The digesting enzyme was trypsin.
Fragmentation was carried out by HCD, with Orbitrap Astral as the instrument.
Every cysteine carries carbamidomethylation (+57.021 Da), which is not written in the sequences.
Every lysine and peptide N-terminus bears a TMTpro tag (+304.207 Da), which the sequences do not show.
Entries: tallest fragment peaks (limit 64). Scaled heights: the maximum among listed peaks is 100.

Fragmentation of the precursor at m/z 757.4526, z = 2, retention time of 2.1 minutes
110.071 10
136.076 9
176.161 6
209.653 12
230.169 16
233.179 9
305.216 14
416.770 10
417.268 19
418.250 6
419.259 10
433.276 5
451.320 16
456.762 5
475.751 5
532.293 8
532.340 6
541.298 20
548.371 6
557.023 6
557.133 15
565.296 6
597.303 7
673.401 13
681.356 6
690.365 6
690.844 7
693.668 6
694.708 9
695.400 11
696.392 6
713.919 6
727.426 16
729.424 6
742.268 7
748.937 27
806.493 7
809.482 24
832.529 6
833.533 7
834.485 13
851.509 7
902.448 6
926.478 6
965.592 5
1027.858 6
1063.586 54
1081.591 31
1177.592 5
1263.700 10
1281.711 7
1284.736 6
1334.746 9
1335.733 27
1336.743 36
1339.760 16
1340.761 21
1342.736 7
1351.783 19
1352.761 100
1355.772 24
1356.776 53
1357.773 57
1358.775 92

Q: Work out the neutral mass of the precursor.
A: Result 1512.891 Da; calc: (m/z − 1.00728) × 2.

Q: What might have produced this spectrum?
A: NIYRPDK
Estimated confidence: 0.85
Competing matches: another sequence or form - 0.15

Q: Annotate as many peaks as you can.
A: [(1063.586, "b6"), (748.937, "p-NH3++"), (451.320, "y1"), (305.216, "intact tag"), (834.485, "b4-NH3"), (695.400, "b3"), (419.259, "b1"), (136.076, "imm Y"), (532.293, "b6++"), (851.509, "b4"), (532.340, "b2")]

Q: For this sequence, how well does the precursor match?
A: That is an error of -0.2 ppm, since the calculated m/z is 757.4528.

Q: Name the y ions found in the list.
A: y1.

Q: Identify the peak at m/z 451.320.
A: That's y1 at m/z 451.320, in other words the last residue (K), charge 1+.

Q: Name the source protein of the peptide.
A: ADP-ribosyl cyclase/cyclic ADP-ribose hydrolase 1 (CD38, P28907), residues 277 to 283.